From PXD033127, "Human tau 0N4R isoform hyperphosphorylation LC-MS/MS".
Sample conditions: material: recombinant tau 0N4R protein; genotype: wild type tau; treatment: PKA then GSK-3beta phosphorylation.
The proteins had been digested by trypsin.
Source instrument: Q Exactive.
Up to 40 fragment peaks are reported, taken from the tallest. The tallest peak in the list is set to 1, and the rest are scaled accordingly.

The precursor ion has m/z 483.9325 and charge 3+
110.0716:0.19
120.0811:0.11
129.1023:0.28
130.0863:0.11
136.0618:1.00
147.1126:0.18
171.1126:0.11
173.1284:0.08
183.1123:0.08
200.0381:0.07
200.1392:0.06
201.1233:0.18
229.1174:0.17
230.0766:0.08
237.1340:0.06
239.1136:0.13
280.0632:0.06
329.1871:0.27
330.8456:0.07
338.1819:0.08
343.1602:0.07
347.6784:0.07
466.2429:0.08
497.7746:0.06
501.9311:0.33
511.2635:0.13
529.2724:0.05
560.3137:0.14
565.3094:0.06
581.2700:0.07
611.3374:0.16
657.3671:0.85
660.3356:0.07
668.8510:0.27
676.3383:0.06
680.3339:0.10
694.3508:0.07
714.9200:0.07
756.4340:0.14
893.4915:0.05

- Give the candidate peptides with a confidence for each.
  LDNITHVPGGGNKK (99%)

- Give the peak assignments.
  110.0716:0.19 imm. H
120.0811:0.11 ?
129.1023:0.28 y1-H2O
130.0863:0.11 y1-NH3
136.0618:1.00 ?
147.1126:0.18 y1
171.1126:0.11 ?
173.1284:0.08 ?
183.1123:0.08 ?
200.0381:0.07 ?
200.1392:0.06 ?
201.1233:0.18 a2
229.1174:0.17 b2
230.0766:0.08 internal DN
237.1340:0.06 internal HV
239.1136:0.13 internal TH
280.0632:0.06 ?
329.1871:0.27 y7^2
330.8456:0.07 ?
338.1819:0.08 internal THV
343.1602:0.07 b3
347.6784:0.07 b6^2
466.2429:0.08 internal NITH
497.7746:0.06 y10^2
501.9311:0.33 ?
511.2635:0.13 internal PGGGNK
529.2724:0.05 ?
560.3137:0.14 y6
565.3094:0.06 ?
581.2700:0.07 ?
611.3374:0.16 y12^2
657.3671:0.85 y7
660.3356:0.07 y13-NH3^2
668.8510:0.27 y13^2
676.3383:0.06 b6-H2O
680.3339:0.10 ?
694.3508:0.07 b6
714.9200:0.07 ?
756.4340:0.14 y8
893.4915:0.05 y9

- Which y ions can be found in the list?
  y1, y6, y7, y8, y9, y10, y12 and y13.